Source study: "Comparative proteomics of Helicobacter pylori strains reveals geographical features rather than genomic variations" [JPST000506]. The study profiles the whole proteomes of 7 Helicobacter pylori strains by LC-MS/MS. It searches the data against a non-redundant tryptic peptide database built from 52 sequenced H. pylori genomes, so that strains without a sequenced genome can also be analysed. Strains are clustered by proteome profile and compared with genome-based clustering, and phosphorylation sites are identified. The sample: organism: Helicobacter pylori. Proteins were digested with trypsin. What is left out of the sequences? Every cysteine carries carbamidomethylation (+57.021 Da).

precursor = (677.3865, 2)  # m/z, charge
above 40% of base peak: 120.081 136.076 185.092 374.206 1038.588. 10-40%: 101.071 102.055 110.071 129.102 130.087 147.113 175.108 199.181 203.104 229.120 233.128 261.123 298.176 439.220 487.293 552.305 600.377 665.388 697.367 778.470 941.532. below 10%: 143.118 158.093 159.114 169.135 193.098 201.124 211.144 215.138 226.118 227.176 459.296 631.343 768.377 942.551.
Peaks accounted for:
m/z 102.055: imm. E
m/z 129.102: y1-H2O
m/z 130.087: y1-NH3
m/z 136.076: imm. Y
m/z 147.113: y1
m/z 175.108: a2
m/z 185.092: b2-H2O
m/z 199.181: int(LL-CO)
m/z 203.104: b2
m/z 211.144: int(LP)
m/z 215.138: int(TL)
m/z 227.176: int(LL)
m/z 233.128: int(PY-CO)
m/z 261.123: int(PY)
m/z 298.176: b3-H2O
m/z 374.206: int(LPY)
m/z 439.220: y3
m/z 487.293: int(LPYL)
m/z 552.305: y4
m/z 600.377: int(PYLLL)
m/z 665.388: y5
m/z 778.470: y6
m/z 941.532: y7
m/z 1038.588: y8
Best hit: TTLPYLLLYEK
Certainty: 99%
Alternatives: none in contention
Modifications: none
Intensity explained: 75%
Bonds covered: 8 of 10
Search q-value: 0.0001
Precursor neutral mass: 1352.758 Da